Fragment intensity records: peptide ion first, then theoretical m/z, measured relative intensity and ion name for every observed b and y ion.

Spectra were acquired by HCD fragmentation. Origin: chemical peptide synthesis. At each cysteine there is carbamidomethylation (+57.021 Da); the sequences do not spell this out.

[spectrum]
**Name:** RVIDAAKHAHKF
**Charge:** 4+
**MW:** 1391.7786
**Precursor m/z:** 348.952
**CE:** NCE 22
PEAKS
166.086;4 y1
251.642;9 y4(2+)
256.177;100 b2
294.181;11 y2
297.843;8 b8(3+)
303.840;67 y8(3+)
342.182;12 y9(3+)
369.261;34 b3
384.219;13 y6(2+)
409.907;16 b11(3+)
412.900;6 y11(3+)
419.738;43 y7(2+)
431.240;14 y3
446.262;6 b8(2+)
455.256;53 y8(2+)
481.780;5 b9(2+)
484.288;57 b4
502.277;6 y4
512.770;94 y9(2+)
550.310;4 b10(2+)
555.325;7 b5
569.312;4 y10(2+)
639.336;11 y5

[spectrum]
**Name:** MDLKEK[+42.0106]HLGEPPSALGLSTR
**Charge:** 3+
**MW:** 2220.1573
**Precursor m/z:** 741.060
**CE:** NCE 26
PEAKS
247.075;6 b2
360.159;2 b3
451.259;8 y9(2+)
462.734;10 b7(2+)
499.785;100 y10(2+)
519.276;6 b8(2+)
533.304;8 y5
547.787;5 b9(2+)
612.308;33 b10(2+)
646.388;5 y6
649.359;1 y13(2+)
660.834;11 b11(2+)
709.361;2 b12(2+)
717.425;4 y7
717.889;3 y14(2+)
752.877;2 b13(2+)
787.402;3 b6
788.395;4 b14(2+)
802.941;2 y15(2+)
804.457;6 y8
867.463;5 y16(2+)
901.510;23 y9
924.461;5 b7
931.510;4 y17(2+)
988.052;2 y18(2+)
998.563;33 y10
1037.545;3 b8
1045.566;2 y19(2+)
1094.566;3 b9
1127.605;3 y11
1184.627;10 y12
1223.609;26 b10

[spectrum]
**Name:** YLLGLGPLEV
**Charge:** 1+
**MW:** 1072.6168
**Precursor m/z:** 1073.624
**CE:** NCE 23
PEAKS
247.129;3 y2
277.155;2 b2
360.213;1 y3
390.239;1 b3
447.260;16 b4
457.266;67 y4
514.287;100 y5
560.344;18 b5
617.366;31 b6
627.371;26 y6
684.393;71 y7
714.419;7 b7
797.477;53 y8
827.503;32 b8
910.561;3 y9
956.545;75 b9

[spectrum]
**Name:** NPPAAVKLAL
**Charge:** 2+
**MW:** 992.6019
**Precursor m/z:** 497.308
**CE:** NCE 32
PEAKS
132.102;24 y1
203.139;27 y2
212.103;29 b2
309.156;8 b3
316.223;4 y3
380.193;3 b4
391.760;84 y8(2+)
431.761;2 b9(2+)
440.287;100 y9(2+)
444.318;36 y4
451.230;2 b5
543.386;17 y5
550.298;4 b6
614.424;25 y6
685.461;26 y7
782.513;69 y8
791.477;2 b8
862.515;2 b9
879.566;1 y9

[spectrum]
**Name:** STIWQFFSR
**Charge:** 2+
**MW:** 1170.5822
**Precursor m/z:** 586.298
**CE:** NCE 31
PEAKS
175.119;4 y1
189.087;14 b2
262.151;6 y2
302.171;3 b3
409.219;10 y3
435.716;4 y6(2+)
488.250;5 b4
556.288;34 y4
684.346;55 y5
870.426;100 y6
983.510;23 y7

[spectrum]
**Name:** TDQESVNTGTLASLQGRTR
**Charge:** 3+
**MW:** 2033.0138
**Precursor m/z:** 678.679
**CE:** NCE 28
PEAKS
175.119;2 y1
217.082;15 b2
345.140;12 b3
474.183;7 b4
501.296;1 y9(2+)
551.820;2 y10(2+)
561.215;2 b5
580.331;16 y11(2+)
630.855;15 y12(2+)
687.876;66 y13(2+)
737.410;35 y14(2+)
780.926;100 y15(2+)
845.448;73 y16(2+)
909.477;27 y17(2+)
966.990;4 y18(2+)

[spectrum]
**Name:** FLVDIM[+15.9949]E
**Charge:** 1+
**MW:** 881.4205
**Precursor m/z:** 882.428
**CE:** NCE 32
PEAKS
261.160;90 b2
295.096;100 y2
360.228;12 b3
408.180;28 y3
475.255;76 b4
523.207;10 y4
588.339;8 b5
622.275;9 y5
735.375;2 b6

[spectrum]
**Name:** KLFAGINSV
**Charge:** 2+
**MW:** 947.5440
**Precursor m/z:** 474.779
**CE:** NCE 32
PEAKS
118.086;57 y1
205.118;97 y2
242.186;17 b2
319.161;14 y3
389.255;18 b3
416.240;7 b8(2+)
460.292;27 b4
517.313;73 b5
630.397;100 b6
744.440;69 b7
831.472;34 b8